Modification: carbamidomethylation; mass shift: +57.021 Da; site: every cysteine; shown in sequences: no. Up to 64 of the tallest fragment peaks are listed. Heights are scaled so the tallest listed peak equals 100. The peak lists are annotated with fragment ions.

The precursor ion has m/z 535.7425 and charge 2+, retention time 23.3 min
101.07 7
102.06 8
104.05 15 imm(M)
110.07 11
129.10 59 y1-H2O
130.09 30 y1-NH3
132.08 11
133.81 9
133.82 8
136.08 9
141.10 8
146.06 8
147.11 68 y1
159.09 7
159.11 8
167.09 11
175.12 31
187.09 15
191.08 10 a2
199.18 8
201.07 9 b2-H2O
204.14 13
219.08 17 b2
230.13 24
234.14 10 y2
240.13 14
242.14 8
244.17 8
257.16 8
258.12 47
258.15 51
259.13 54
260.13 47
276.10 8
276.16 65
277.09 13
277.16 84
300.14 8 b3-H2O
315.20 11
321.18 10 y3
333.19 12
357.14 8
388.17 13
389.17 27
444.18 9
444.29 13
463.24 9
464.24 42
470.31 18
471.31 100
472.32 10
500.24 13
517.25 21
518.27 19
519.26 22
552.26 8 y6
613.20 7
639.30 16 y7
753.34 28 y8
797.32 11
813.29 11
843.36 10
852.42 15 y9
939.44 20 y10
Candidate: MSVNSGSSSSK [99%]
Elemental formula: C40H71N13O19S; Precursor error: -0.5 ppm; Matched intensity: 25%; Bond coverage: 8 of 10; Precursor neutral mass: 1069.470 Da

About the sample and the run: The sample: organism: Gallus gallus; fraction: high-pH fraction 7. The protease used was trypsin. Instrument: Q Exactive (fragmentation by HCD).